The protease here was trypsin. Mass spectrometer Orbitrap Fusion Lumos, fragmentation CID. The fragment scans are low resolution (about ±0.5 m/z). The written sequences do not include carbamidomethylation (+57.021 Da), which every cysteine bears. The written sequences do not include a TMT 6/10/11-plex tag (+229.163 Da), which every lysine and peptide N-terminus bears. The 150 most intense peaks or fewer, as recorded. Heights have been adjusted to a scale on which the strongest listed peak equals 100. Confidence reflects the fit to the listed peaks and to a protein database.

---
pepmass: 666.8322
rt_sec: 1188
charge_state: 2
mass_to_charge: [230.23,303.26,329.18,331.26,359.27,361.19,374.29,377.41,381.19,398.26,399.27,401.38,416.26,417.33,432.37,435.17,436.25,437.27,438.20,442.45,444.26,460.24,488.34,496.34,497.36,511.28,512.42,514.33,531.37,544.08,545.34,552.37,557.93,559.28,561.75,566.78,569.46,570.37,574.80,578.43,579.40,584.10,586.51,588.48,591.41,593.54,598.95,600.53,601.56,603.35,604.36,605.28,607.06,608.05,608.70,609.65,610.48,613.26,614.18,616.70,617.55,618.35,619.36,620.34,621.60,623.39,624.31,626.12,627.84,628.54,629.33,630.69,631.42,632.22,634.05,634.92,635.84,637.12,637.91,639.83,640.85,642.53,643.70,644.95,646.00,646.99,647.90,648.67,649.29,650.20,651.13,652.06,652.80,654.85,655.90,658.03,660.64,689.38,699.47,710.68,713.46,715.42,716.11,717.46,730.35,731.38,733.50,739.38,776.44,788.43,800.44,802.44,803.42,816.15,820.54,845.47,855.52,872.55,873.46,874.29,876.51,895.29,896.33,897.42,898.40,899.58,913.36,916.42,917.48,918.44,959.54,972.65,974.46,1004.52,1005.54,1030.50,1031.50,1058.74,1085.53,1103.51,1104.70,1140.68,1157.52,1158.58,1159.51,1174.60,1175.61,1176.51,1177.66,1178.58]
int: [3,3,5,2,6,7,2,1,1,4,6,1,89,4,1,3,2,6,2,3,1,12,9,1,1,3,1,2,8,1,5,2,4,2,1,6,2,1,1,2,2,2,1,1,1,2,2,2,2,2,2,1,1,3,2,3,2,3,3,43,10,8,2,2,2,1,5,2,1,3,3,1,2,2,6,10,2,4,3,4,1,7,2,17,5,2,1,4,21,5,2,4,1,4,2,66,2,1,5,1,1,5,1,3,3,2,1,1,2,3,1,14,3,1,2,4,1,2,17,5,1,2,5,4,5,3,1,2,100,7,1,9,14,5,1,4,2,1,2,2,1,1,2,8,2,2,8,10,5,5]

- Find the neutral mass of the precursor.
  First m/z − 1.00728, then × 2: 1331.650 Da.

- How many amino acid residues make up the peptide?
  The peptide has 9 residues.

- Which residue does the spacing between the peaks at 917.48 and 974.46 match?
  Delta = 56.98; match: glycine (G) (residue mass 57.02).

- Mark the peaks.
  303.26 y2 +QR, 545.34 y4 +EI, 917.48 y7 +NEE, 974.46 y8 +G, 359.27 b1 +E, 788.43 b5, 1030.50 b7 +EI, 1158.58 b8 +Q, 416.26 y3 or b2, 658.03 parent-H2O++, 918.44 y7 M+1, 1031.50 b7 M+1, 1159.51 b8 M+1

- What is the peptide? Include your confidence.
  EGNEEEIQR - 0.95